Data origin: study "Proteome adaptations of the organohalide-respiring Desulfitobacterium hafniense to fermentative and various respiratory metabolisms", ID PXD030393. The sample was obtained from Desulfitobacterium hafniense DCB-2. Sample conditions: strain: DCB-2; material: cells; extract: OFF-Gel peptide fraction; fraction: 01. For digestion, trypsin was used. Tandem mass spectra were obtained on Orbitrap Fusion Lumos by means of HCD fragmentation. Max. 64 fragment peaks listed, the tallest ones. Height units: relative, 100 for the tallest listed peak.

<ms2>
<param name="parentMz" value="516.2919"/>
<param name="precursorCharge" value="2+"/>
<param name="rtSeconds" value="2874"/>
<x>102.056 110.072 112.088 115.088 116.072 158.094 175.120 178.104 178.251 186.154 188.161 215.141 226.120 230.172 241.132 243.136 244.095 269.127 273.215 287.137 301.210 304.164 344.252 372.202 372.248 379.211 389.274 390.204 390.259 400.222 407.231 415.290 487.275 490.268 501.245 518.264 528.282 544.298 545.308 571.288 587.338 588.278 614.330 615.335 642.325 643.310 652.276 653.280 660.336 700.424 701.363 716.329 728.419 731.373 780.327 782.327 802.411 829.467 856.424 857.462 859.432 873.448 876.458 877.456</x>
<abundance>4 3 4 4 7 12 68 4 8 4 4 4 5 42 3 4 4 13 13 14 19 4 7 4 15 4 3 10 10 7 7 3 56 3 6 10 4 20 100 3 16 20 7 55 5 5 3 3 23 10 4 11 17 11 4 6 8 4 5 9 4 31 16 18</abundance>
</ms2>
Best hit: [TMT6plex]-AADGAIER, 0.99
PTMs: a TMT 6/10/11-plex tag on the N-terminus | Calculated monoisotopic mass: 1030.5610 Da | Share of listed intensity explained: 68% | Bonds covered: 7 of 7 | From protein: Ferredoxin (Dhaf_3310, B8G2H8) | Protein's organism: Desulfitobacterium hafniense | Observed mass: 1030.569 Da | Order taken from the database: none
Marked peaks: 545.308 y5; 175.120 y1; 487.275 b3; 615.335 b5; 230.172 intact tag; 660.336 y6; 544.298 b4; 301.210 b1; 728.419 b6; 587.338 a5; 372.248 b2; 287.137 y2-NH3; 273.215 a1; 158.094 y1-NH3; 731.373 y7; 700.424 a6; 857.462 b7; 400.222 y3-NH3; 344.252 a2; 643.310 y6-NH3; 642.325 y6-H2O; 243.136 internal IE; 829.467 a7; 112.088 R-NH3 immonium; 102.056 E immonium; 244.095 internal ADG; 304.164 y2; 215.141 internal IE-CO; 528.282 y5-NH3